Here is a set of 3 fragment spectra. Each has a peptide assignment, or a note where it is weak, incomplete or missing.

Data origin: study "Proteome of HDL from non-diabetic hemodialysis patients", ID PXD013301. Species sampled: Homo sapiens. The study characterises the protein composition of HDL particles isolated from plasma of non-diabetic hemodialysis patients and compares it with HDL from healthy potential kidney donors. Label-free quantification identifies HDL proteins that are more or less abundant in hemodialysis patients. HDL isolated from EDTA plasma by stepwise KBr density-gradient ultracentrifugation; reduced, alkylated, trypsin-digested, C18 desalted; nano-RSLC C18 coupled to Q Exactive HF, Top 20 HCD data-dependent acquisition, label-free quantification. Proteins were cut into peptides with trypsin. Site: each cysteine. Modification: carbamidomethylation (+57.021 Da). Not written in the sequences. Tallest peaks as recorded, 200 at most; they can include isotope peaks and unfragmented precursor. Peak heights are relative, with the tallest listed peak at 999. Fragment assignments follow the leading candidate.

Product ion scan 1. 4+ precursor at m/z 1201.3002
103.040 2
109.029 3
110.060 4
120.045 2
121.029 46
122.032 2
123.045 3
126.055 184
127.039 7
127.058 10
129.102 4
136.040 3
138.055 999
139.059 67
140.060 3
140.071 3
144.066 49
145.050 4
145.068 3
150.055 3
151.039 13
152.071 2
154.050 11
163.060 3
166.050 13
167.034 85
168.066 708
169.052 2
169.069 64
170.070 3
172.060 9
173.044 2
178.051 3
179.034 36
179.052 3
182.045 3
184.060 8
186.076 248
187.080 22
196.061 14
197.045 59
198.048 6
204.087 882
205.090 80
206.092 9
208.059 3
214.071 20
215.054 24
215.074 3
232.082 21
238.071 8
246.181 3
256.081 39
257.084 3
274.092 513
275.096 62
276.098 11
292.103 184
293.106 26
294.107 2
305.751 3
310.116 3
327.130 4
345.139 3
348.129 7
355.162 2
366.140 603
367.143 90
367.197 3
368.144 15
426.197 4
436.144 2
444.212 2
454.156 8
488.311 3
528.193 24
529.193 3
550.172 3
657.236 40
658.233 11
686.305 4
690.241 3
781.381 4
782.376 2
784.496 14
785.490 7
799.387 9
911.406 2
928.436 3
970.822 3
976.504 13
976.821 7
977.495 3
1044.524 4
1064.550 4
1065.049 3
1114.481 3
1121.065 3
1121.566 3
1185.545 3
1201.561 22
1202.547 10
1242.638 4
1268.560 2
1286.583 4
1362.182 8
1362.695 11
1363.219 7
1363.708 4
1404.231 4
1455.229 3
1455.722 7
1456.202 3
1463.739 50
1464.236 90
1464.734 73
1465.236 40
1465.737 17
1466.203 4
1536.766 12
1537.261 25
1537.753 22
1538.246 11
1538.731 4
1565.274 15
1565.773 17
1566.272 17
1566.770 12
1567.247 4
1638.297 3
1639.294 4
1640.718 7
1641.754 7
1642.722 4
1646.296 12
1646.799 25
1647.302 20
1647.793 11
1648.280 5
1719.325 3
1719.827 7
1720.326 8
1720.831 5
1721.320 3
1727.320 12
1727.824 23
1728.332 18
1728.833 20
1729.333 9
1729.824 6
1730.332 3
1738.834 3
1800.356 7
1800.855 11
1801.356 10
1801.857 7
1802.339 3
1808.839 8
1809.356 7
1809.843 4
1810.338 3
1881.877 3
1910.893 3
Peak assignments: -
Hits: no reliable match

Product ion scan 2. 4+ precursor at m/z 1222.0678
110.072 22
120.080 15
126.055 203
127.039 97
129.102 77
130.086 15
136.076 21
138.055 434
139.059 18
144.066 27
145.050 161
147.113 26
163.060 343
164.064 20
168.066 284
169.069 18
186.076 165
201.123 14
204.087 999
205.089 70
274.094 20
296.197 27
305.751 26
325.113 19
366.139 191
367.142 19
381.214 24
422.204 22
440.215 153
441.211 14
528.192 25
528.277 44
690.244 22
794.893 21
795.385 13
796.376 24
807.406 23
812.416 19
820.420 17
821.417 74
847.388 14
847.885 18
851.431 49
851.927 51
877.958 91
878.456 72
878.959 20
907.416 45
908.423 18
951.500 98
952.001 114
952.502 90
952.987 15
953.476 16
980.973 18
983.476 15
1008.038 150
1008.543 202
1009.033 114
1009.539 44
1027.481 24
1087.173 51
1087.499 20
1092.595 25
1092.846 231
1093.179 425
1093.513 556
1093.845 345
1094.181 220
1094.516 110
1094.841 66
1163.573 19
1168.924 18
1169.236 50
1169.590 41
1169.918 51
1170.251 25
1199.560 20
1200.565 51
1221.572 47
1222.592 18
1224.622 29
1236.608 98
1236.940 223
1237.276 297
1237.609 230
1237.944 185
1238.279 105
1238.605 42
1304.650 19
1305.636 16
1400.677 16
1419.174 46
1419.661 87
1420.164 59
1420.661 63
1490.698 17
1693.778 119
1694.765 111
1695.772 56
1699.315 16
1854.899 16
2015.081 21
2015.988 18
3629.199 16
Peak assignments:
* 147.113 = y1 +K
* 381.214 = y3 +SF
* 528.277 = y4 +F
* 907.416 = y7 +TYD
* 1490.698 = y13
* 201.123 = b2 +LS
* 1304.650 = b11
* 821.417 = b14(2+) +ISH
* 877.958 = b15(2+) +I
* 951.500 = b16(2+) +F
* 2015.081 = b17 +I
* 1008.038 = b17(2+)
* 129.102 = y1-H2O
* 130.086 = y1-NH3
* 296.197 = b3-H2O
* 812.416 = b14-H2O(2+)
* 138.055 = ox HexNAc fragment
* 144.066 = ox HexNAc fragment
* 168.066 = ox HexNAc-2H2O
* 186.076 = ox HexNAc-H2O
* 204.087 = ox HexNAc
* 366.139 = ox HexHexNAc
* 528.192 = ox Hex2HexNAc
* 1168.924 = Y0(3+)
* 1236.608 = Y1(3+)
* 1221.572 = p(4+)
* 110.072 = Imm-H
* 120.080 = Imm-F
* 136.076 = Imm-Y
* 139.059 = ox HexNAc fragment M+1
* 169.069 = ox HexNAc-2H2O M+1
* 205.089 = ox HexNAc M+1
* 367.142 = ox HexHexNAc M+1
* 878.456 = b15(2+) M+1
* 878.959 = b15(2+) M+2
* 908.423 = y7 M+1
* 952.001 = b16(2+) M+1
* 952.502 = b16(2+) M+2
* 1008.543 = b17(2+) M+1
* 1236.940 = Y1(3+) M+1
* 1237.276 = Y1(3+) M+2
* 1237.609 = Y1(3+) M+3
Hits:
1. LSLPDFKELCTISHIFIPAMGN[Glycan:HexNAc2Hex6]ITYDFSFK isolated at M+2 (90%)
Modified residues: an N-glycan of composition HexNAc2Hex6 on N22; Stretches of unproven order: L1-S2, L3-T11, I12-H14, P18-I23, T24-D26, S28-F29

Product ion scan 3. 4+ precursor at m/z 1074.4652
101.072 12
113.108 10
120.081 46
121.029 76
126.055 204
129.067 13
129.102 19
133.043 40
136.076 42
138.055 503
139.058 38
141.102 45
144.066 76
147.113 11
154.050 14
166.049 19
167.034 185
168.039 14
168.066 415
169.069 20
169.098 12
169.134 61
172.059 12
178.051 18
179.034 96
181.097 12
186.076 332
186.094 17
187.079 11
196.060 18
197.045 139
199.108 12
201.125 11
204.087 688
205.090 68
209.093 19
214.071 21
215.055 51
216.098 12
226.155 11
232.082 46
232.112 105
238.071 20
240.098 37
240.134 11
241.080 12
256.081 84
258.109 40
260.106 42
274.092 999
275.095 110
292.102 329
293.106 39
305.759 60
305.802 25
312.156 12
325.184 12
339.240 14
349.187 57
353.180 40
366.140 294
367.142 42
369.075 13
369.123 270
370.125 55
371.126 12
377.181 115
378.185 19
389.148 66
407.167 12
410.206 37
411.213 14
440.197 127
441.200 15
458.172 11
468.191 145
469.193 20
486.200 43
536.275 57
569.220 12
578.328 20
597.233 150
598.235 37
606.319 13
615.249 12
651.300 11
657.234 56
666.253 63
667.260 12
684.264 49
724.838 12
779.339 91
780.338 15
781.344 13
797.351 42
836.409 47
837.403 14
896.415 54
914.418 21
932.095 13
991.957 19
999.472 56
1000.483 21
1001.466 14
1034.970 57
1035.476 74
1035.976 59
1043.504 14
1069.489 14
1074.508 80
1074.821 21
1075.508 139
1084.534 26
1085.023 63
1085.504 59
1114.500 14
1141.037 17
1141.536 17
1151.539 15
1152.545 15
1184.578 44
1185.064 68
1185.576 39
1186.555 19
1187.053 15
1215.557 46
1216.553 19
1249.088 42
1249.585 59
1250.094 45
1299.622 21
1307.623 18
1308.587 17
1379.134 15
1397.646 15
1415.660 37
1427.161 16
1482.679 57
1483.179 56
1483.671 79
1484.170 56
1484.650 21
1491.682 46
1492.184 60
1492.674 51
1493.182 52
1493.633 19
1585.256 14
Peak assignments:
* 536.275 = y4
* 836.409 = y7 +GKD
* 999.472 = y8 +Y
* 1114.500 = y9 +D
* 1215.557 = y10 +T
* 1415.660 = y12 +TV
* 1034.970 = y17(2+)
* 1084.534 = y18(2+) +V
* 1141.037 = y19(2+) +L
* 1184.578 = y20(2+) +S
* 1249.088 = y21(2+) +E
* 1427.161 = y24(2+) +PCV
* 486.200 = b4
* 615.249 = b5 +E
* 914.418 = b8 +SLV
* 1001.466 = b9 +S
* 129.102 = y1-H2O
* 410.206 = y7-NH3(2+)
* 1397.646 = y12-H2O
* 209.093 = b2-H2O
* 369.123 = b3-H2O
* 468.191 = b4-H2O
* 597.233 = b5-H2O
* 684.264 = b6-H2O
* 797.351 = b7-H2O
* 896.415 = b8-H2O
* 199.108 = a2
* 138.055 = ox HexNAc fragment
* 144.066 = ox HexNAc fragment
* 168.066 = ox HexNAc-2H2O
* 186.076 = ox HexNAc-H2O
* 204.087 = ox HexNAc
* 274.092 = ox NeuAc-H2O
* 292.102 = ox NeuAc
* 366.140 = ox HexHexNAc
* 657.234 = ox HexHexNAcNeuAc
* 1491.682 = Y0(2+)
* 216.098 = int. SQ
* 232.112 = int. CV-CO
* 260.106 = int. CV
* 349.187 = int. YGK
* 377.181 = int. FQT
* 389.148 = int. CVE
* 120.081 = Imm-F
* 133.043 = Imm-C(cam)
* 136.076 = Imm-Y
* 139.058 = ox HexNAc fragment M+1
* 169.069 = ox HexNAc-2H2O M+1
* 187.079 = ox HexNAc-H2O M+1
* 205.090 = ox HexNAc M+1
* 275.095 = ox NeuAc-H2O M+1
* 293.106 = ox NeuAc M+1
* 367.142 = ox HexHexNAc M+1
* 370.125 = b3-H2O M+1
* 371.126 = b3-H2O M+2
* 378.185 = int. FQT M+1
* 469.193 = b4-H2O M+1
* 598.235 = b5-H2O M+1
* 1000.483 = y8 M+1
* 1035.476 = y17(2+) M+1
* 1035.976 = y17(2+) M+2
* 1141.536 = y19(2+) M+1
* 1216.553 = y10 M+1
* 1249.585 = y21(2+) M+1
* 1250.094 = y21(2+) M+2
* 1492.184 = Y0(2+) M+1
* 1492.674 = Y0(2+) M+2
* 1493.182 = Y0(2+) M+3
Hits:
1. EPCVESLVSQYFQTVTDYGKDLM[Oxidation]EK with O-linked sugar of composition HexNAc2Hex2NeuAc2 (+1312.455 Da) (unlocalised) (90%)